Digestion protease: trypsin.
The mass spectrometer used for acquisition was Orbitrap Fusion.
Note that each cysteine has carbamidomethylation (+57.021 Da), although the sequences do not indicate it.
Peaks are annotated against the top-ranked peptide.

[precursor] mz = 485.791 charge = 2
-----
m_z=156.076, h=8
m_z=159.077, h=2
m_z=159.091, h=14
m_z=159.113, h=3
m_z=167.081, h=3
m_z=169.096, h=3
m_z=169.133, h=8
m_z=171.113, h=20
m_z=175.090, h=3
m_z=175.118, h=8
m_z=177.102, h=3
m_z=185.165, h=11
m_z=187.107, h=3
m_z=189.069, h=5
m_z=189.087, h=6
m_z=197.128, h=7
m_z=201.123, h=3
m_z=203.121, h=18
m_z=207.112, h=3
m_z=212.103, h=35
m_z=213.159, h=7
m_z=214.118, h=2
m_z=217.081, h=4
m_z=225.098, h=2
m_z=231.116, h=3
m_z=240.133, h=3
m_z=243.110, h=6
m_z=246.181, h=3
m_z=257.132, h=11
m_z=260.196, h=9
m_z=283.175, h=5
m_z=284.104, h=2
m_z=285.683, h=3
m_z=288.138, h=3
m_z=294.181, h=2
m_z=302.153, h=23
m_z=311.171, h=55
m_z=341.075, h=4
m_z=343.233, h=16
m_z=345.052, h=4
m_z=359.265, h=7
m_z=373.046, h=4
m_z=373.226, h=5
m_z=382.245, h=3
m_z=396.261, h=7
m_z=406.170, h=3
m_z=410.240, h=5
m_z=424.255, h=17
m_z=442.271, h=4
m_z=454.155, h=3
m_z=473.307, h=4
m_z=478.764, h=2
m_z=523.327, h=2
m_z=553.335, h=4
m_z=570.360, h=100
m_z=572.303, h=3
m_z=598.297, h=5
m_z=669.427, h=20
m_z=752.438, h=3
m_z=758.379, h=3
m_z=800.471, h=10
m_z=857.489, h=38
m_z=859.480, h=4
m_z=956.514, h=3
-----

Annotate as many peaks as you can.
260.20 y2+ +LK, 359.27 y3+ +V, 473.31 y4+ +N, 570.36 y5+ +P, 285.68 y5++, 669.43 y6+ +V, 800.47 y7+ +M, 857.49 y8+ +G, 171.11 b2+ +LG, 302.15 b3+ +M, 553.34 y5-NH3+, 169.13 int(VP-CO), 185.17 int(VL-CO), 189.07 int(GM), 197.13 int(VP), 203.12 int(MV-CO), 212.10 int(PN), 213.16 int(VL), 214.12 int(NV), 231.12 int(MV), 288.14 int(GMV), 311.17 int(VPN), 410.24 int(VPNV), 424.26 int(PNVL)

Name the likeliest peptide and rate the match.
LGMVPNVLK 0.99